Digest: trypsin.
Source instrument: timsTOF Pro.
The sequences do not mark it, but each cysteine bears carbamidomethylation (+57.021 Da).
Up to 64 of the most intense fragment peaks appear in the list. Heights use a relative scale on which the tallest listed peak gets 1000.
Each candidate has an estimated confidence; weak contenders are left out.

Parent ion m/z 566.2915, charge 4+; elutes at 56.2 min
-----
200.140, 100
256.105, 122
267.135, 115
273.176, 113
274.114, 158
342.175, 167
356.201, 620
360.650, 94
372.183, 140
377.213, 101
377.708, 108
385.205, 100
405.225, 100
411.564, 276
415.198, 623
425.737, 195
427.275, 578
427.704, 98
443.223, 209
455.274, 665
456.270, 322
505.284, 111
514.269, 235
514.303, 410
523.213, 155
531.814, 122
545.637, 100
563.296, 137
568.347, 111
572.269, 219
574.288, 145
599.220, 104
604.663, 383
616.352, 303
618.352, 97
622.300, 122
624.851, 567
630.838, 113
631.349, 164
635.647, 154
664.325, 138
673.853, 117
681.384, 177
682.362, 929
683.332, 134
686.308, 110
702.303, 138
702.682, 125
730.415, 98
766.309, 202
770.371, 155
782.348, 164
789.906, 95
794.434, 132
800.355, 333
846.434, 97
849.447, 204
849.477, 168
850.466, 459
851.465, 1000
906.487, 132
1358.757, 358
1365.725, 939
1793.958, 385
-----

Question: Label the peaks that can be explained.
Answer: 342.175 b3 | 377.213 y6^2 | 415.198 internal-DWL | 425.737 y7^2 | 443.223 b4 | 514.269 internal-VDWL | 531.814 y9^2 | 616.352 y5 | 624.851 y10^2 | 673.853 y11-NH3^2 | 682.362 y11^2 | 782.348 b7-H2O | 800.355 b7 | 850.466 y7

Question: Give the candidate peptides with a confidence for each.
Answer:
1) NNLTNQDVDWLVPHQANKR (99%)

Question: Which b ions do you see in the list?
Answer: b3, b4 and b7.